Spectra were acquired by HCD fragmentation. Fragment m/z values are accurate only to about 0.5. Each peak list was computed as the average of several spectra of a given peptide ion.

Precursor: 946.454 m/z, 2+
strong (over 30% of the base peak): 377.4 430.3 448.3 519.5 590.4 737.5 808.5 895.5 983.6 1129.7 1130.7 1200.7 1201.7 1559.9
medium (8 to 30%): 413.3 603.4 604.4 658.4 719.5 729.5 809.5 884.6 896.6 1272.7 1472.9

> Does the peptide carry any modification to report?
Nope.

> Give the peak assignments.
377.4,y3
430.3,y4-H2O
448.3,y4
519.5,y5
590.4,y6
603.4,b6-H2O
604.4,b6-NH3
719.5,y7-H2O
737.5,y7
808.5,y8
809.5,y8 isotope
895.5,y9
896.6,y9 isotope
1129.7,y11
1130.7,y11 isotope
1200.7,y12
1201.7,y12 isotope
1472.9,y15
1559.9,y16

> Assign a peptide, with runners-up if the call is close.
NFASNSAAFSSAFAAAMVK [very high]